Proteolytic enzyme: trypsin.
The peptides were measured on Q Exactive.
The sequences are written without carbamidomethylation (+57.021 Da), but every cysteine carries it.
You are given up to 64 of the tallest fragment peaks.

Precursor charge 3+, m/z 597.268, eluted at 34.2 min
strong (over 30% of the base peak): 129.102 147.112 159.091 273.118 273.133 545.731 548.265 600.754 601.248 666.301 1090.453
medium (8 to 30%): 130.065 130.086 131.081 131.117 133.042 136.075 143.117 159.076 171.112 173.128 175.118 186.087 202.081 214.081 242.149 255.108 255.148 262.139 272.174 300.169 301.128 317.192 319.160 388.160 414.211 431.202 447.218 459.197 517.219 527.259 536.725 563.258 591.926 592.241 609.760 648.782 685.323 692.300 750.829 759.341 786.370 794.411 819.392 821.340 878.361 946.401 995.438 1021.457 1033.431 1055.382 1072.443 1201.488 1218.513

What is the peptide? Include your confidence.
ASNWLQGSCTHTQGDK
Probability: 99%
Next best: none in contention

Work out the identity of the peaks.
129.102  y1-H2O
130.086  y1-NH3
131.081  a2
133.042  C(cam) immonium
147.112  y1
159.076  b2
159.091  W immonium
186.087  int. QG
202.081  int. SN
242.149  int. LQ
255.108  b3-H2O
262.139  y2
272.174  int. WL-CO
273.118  b3
273.133  int. NW-CO
300.169  int. WL
301.128  int. NW
319.160  y3
388.160  int. SNW
414.211  int. NWL
431.202  a4
447.218  y4
459.197  b4
517.219  y9²⁺
536.725  y10-H2O²⁺
545.731  y10²⁺
548.265  y5
600.754  y11-H2O²⁺
601.248  y11-NH3²⁺
609.760  y11²⁺
666.301  y12²⁺
685.323  y6
750.829  y13-NH3²⁺
759.341  y13²⁺
786.370  y7
946.401  y8
1033.431  y9
1072.443  y10-H2O
1090.453  y10
1201.488  y11-NH3
1218.513  y11

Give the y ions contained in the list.
y1, y2, y3, y4, y5, y6, y7, y8, y9, y10, y11, y12 and y13.

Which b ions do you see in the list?
b2, b3 and b4.